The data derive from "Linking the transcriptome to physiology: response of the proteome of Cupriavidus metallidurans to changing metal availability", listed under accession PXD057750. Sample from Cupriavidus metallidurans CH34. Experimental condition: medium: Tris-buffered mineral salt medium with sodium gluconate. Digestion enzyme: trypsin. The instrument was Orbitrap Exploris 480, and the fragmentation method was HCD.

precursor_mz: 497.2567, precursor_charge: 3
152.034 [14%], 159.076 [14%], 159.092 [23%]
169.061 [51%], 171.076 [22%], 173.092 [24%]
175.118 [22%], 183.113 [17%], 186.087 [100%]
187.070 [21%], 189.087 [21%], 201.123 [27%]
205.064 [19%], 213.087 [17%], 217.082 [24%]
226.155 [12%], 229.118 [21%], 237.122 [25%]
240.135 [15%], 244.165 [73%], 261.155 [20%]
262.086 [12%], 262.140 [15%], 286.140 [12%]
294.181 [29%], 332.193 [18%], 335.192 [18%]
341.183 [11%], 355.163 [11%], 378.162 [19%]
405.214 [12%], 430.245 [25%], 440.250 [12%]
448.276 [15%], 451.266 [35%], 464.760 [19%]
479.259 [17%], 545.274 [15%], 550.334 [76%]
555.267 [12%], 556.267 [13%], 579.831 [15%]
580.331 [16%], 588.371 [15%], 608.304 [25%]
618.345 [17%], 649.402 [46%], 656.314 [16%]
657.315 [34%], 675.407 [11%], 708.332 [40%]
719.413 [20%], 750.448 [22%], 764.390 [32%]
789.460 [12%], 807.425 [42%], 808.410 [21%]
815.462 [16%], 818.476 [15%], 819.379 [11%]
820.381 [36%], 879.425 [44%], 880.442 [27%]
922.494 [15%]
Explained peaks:
mz,ion
189.087,a2
217.082,b2
579.831,y10^2
580.331,y10^2 isotope
588.371,y5
719.413,y6
818.476,y7
Proposed peptide: TDDPDKVMAELKK [90%]
Calculated monoisotopic mass: 1488.7494 Da; Explained intensity: 8%; Cleavages seen: 5 of 12; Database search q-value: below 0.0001; Protein match: ABC-type transporter, periplasmic component (Rmet_3518, Q1LHI6); Position in protein: 325-337; Organism: Cupriavidus metallidurans; Neutral mass: 1488.748 Da; Order taken from the database: T1-D2, P4-K6, A9-K13
Likely interfering peptide: IDGVEFAGGK, 2+, precursor 496.76. Ions: b2 229.118, y3 261.155, b3 286.140, y4 332.193, y5 479.259, y6 608.304, y8 764.390, y9 879.425